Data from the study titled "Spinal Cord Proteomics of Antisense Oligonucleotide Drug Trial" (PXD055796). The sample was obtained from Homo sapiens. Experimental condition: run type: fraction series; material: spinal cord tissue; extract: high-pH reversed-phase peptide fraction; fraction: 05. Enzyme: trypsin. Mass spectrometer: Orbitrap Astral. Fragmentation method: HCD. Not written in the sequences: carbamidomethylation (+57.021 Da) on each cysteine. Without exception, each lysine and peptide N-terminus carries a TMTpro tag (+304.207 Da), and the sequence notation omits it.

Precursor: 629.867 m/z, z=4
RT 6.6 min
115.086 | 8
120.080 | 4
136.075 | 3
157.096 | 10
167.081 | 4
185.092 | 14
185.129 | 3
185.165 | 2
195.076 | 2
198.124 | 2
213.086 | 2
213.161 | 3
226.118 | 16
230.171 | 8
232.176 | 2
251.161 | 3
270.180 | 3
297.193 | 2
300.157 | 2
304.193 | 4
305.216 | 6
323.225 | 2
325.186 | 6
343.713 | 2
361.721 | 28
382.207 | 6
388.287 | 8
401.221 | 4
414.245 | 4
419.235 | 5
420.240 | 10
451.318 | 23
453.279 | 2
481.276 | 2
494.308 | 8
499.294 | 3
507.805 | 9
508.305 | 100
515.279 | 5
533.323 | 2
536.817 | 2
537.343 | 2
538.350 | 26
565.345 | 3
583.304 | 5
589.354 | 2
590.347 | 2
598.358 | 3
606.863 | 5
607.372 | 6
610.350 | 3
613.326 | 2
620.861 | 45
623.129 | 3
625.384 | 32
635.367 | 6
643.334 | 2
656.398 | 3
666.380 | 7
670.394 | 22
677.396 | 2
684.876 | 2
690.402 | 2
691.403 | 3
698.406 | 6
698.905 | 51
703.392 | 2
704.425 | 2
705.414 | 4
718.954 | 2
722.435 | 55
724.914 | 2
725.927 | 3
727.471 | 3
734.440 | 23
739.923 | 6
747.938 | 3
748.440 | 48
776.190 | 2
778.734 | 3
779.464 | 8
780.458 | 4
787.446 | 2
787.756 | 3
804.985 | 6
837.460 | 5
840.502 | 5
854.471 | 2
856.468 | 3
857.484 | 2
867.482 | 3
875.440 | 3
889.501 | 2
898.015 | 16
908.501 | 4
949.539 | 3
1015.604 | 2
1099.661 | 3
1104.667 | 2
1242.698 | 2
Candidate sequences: {"DYKPQVGVIADPSSK": 0.99}
Modifications: only the fixed ones
Calculated monoisotopic mass: 2515.4468 Da
From protein: Collagen alpha-1(XII) chain (COL12A1, Q99715)
Protein's organism: Homo sapiens
Precursor neutral mass: 2515.439 Da
Residues whose order the peaks leave open: P4-Q5
What each peak is: y1 at 451.318, y2 at 538.350, y3 at 625.384, y4 at 722.435, y4 2+ at 361.721, y5 at 837.460, y5 2+ at 419.235, y6 at 908.501, b1 at 420.240, b2 at 583.304, b3 at 1015.604, b3 2+ at 508.305, b5 2+ at 620.861, b6 2+ at 670.394, b7 2+ at 698.905, b8 2+ at 748.440, b9 2+ at 804.985, b10 2+ at 840.502, b11 2+ at 898.015, y3-H2O at 607.372, y3-H2O 2+ at 304.193, y4-H2O at 704.425, y4-NH3 at 705.414, b8-NH3 2+ at 739.923, b11-NH3 2+ at 889.501, internal VG at 157.096, internal PS-H2O at 167.081, internal PS at 185.092, internal IA at 185.129, internal VI-CO at 185.165, internal PQ-CO at 198.124, internal DP at 213.086, internal VI at 213.161, internal PQ at 226.118, internal GVI at 270.180, internal IAD at 300.157, internal PQV at 325.186, internal PQVG at 382.207, internal PQVGV at 481.276, imm(Y) at 136.075, tag ion at 305.216